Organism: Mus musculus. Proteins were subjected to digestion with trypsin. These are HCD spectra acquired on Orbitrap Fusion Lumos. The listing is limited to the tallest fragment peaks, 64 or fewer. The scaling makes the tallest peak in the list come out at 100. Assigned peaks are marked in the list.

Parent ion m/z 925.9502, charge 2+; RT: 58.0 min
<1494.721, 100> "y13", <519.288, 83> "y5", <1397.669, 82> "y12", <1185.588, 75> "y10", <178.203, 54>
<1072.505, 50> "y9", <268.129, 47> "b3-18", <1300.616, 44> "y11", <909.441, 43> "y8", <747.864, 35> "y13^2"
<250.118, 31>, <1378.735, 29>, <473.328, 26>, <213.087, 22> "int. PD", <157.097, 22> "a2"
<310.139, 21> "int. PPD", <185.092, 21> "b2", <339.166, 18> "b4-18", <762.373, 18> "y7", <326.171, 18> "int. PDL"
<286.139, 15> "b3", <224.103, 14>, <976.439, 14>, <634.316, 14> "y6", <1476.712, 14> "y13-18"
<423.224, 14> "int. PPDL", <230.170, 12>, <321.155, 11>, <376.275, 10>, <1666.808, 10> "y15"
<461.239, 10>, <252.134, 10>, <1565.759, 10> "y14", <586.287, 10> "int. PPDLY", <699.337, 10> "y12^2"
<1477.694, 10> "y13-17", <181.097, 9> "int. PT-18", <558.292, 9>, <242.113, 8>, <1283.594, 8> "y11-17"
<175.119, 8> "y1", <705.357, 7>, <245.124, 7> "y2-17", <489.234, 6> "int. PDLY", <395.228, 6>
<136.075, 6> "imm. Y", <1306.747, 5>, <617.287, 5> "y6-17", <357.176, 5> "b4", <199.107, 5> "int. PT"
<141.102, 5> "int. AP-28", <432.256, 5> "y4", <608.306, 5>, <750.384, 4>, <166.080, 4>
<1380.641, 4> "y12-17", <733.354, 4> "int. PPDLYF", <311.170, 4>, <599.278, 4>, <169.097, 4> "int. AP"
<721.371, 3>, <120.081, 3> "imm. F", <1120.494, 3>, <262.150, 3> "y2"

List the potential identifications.
  SPTAPPDLYFQDSGLSR | 0.99

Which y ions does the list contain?
y1, y2, y4, y5, y6, y7, y8, y9, y10, y11, y12, y13, y14 and y15.

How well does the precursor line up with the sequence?
The computed m/z is 925.9496; the error is therefore +0.7 ppm.

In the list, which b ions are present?
b2, b3 and b4.